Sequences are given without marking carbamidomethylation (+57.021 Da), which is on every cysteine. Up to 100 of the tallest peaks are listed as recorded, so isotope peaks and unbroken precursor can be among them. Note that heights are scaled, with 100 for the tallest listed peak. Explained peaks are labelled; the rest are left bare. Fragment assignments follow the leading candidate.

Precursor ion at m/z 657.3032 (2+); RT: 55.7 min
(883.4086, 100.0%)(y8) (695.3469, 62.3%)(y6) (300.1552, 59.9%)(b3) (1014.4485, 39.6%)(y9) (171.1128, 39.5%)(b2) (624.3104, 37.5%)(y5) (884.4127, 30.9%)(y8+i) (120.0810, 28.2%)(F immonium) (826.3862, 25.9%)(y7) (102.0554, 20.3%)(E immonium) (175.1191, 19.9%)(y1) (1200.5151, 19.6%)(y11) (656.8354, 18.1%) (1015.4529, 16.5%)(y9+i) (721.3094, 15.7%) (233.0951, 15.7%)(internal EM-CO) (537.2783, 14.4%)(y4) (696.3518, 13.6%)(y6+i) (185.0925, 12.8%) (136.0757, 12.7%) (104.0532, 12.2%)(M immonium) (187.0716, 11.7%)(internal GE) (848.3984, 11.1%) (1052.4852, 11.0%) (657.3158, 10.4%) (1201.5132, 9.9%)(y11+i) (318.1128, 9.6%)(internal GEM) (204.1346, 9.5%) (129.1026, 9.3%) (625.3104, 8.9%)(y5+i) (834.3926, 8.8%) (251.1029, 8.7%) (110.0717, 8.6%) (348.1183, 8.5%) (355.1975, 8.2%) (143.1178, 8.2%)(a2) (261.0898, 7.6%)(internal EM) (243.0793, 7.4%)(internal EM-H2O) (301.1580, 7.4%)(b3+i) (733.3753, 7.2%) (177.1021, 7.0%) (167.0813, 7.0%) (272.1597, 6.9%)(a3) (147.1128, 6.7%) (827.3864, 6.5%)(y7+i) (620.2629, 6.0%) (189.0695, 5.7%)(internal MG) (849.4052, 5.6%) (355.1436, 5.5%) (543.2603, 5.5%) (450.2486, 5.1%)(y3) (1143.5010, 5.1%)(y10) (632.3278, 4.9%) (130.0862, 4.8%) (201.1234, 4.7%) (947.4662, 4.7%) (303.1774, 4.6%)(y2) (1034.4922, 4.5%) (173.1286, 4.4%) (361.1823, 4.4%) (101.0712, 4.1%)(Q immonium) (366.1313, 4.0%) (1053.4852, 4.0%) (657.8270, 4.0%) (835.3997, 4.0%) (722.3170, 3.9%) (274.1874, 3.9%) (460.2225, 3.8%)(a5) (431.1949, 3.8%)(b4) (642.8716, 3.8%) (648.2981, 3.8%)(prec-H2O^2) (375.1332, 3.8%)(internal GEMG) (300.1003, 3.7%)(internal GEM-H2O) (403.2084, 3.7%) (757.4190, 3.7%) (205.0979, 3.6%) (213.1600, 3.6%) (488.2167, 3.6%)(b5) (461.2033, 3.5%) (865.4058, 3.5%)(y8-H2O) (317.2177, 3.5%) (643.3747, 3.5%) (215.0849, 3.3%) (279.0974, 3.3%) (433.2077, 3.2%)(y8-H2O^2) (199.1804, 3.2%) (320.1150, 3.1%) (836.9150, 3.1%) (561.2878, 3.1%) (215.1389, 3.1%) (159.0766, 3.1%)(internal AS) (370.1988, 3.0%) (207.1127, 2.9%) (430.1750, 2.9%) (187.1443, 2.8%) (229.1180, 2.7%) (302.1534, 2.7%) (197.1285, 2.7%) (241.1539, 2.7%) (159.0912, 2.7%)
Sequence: LGEMGMASSFQR
Posterior probability: 99%
Formula: C54H88N16O18S2
Precursor mass error: +1.1 ppm
Matched intensity: 67%
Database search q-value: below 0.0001
Precursor neutral mass: 1312.592 Da

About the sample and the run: The sample was prepared from Methylocystis hydrogenophila. Conditions of this sample: strain: SC2; material: cells. The protease here was trypsin. Tandem mass spectra were obtained on Q Exactive.